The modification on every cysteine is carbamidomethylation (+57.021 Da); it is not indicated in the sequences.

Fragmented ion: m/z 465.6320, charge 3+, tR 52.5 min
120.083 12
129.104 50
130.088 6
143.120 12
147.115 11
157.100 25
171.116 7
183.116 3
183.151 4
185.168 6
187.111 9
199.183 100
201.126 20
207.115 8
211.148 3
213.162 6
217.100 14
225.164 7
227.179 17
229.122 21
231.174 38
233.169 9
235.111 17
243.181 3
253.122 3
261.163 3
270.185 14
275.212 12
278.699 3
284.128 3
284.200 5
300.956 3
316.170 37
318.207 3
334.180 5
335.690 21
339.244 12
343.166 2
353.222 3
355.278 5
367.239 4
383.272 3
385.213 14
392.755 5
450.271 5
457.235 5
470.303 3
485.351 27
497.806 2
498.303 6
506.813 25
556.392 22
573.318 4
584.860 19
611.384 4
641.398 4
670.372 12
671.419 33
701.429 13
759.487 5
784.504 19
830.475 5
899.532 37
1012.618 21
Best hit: LIGVLDIDAPIKK
Certainty: 0.99
Modifications: none
Elemental formula: C65H115N15O18
Theoretical neutral mass: 1393.8545 Da
Error: +14.1 ppm
Explained intensity: 71%
Bonds covered: 11 of 12
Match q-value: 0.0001
Source protein: Free methionine-(R)-sulfoxide reductase (msrC, A0A1D2K8K0)
Position in protein: 118-130
Precursor neutral mass: 1393.874 Da
Stretches of unproven order: P10-I11
Peak assignments:
129.104	y1-H2O
130.088	y1-NH3
143.120	internal IG-CO
147.115	y1
157.100	internal GV
171.116	internal IG
183.151	internal PI-CO
185.168	internal VL-CO
199.183	a2
201.126	internal LD-CO
211.148	internal PI
213.162	internal VL
227.179	b2
229.122	internal LD
243.181	y4 2+
270.185	y5-NH3 2+
275.212	y2
278.699	y5 2+
284.128	internal DAP
284.200	b3
339.244	internal PIK
355.278	a4
383.272	b4
385.213	internal GVLD
392.755	y7 2+
450.271	y8 2+
457.235	internal LDID
485.351	y4
497.806	y9-H2O 2+
498.303	y9-NH3 2+
506.813	y9 2+
556.392	y5
584.860	y11 2+
611.384	b6
641.398	y12 2+
671.419	y6
784.504	y7
899.532	y8
1012.618	y9

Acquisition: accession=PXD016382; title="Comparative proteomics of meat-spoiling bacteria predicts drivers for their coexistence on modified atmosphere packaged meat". Sample details: material: bacterial cells; medium: meat simulation medium; time: exponential growth phase. Protein digestion was performed with trypsin. Tandem mass spectra were obtained on Q Exactive HF-X by means of HCD fragmentation.